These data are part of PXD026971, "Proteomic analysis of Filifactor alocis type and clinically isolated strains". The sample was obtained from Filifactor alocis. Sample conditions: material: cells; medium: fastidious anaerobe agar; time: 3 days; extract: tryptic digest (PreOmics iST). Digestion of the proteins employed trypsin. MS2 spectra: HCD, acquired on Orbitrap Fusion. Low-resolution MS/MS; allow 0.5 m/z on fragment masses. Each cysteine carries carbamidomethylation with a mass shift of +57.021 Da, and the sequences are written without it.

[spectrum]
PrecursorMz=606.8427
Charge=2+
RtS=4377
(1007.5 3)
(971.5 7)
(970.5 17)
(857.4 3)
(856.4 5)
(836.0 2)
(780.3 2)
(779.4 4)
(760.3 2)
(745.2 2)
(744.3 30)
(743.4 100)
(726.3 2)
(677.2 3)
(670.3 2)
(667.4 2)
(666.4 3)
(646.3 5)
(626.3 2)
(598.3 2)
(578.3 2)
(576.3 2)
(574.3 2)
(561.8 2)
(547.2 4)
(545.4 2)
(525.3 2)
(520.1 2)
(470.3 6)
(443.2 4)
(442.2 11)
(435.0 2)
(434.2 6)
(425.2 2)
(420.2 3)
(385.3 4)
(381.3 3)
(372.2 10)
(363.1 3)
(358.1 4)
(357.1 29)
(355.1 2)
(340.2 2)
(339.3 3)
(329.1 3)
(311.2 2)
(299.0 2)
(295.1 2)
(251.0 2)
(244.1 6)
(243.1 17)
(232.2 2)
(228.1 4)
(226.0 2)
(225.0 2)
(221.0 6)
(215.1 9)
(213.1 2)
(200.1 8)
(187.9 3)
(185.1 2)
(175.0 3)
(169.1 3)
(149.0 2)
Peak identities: {"y1": 175.0, "a2 or y2-NH3": 215.1, "b2-H2O": 225.0, "y2": 232.2, "b2": 243.1, "a3": 329.1, "b3-H2O": 339.3, "b3": 357.1, "b3 13C": 358.1, "y3": 363.1, "y7++": 372.2, "y4": 434.2, "y4 13C": 435.0, "a4": 442.2, "b4": 470.3, "y5": 547.2, "y6": 646.3, "b6": 666.4, "b6 13C": 667.4, "y7-NH3": 726.3, "y7": 743.4, "y7 13C": 744.3, "b7": 779.4, "b7 13C": 780.3, "y8": 856.4, "y8 13C": 857.4, "y9": 970.5, "y9 13C": 971.5}
Suggested sequence: LENLPVIAMGR
Confidence in the match: almost certain, 99%
Not ruled out: -
Elemental formula: C53H93N15O15S
Monoisotopic mass: 1211.6696 Da
Matched intensity: 76%
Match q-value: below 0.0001
Precursor neutral mass: 1211.671 Da
Order taken from the database: L1-E2